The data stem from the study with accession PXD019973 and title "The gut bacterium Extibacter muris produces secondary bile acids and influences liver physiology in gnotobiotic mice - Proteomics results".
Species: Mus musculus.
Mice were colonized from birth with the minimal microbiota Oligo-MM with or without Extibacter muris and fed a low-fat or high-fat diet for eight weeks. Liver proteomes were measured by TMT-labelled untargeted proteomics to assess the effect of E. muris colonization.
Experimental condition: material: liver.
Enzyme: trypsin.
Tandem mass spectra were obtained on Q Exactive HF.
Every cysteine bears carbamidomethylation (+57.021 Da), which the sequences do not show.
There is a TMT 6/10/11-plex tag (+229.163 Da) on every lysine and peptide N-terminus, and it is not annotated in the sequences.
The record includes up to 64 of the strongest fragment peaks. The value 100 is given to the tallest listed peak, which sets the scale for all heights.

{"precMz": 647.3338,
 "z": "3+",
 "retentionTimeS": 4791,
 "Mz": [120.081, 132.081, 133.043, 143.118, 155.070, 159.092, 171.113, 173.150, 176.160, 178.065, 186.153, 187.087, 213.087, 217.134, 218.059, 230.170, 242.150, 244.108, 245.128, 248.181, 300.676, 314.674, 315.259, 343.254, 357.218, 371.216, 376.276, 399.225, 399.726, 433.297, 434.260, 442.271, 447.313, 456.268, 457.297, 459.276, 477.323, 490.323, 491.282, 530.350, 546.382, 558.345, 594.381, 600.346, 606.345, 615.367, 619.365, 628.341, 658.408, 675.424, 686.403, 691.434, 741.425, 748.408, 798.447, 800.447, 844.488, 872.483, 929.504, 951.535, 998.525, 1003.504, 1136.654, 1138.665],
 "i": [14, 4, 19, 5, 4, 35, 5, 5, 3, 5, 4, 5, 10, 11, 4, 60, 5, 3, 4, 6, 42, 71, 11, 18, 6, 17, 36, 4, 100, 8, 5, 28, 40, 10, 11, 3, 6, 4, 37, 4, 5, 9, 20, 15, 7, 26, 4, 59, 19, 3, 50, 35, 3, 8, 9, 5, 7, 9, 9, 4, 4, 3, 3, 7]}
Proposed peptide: LNTGAWGCCPFAK (confidence 99%)
Elemental formula: C81[13C]8H136N20[15N]2O22S2 | Share of listed intensity explained: 43% | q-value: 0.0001 | Protein match: Progranulin (Grn, P28798) | Location: 297-309 | Precursor neutral mass: 1938.980 Da
Matched peaks: 230.17 -> intact tag, 686.40 -> b5, 447.31 -> y2, 376.28 -> y1, 691.43 -> y4, 159.09 -> Imm-W, 615.37 -> b4, 594.38 -> y3, 133.04 -> Imm-C(cam), 658.41 -> a5, 343.25 -> b1, 120.08 -> Imm-F, 315.26 -> a1, 457.30 -> b2, 872.48 -> b6, 558.35 -> b3, 929.50 -> b7, 844.49 -> a6, 530.35 -> a3
Likely also present: LFEELGK, charge 2, m/z 647.39; its peaks: 433.30 -> y2, 490.32 -> b2, 546.38 -> y3, 619.37 -> b3, 675.42 -> y4, 748.41 -> b4, 951.54 -> y6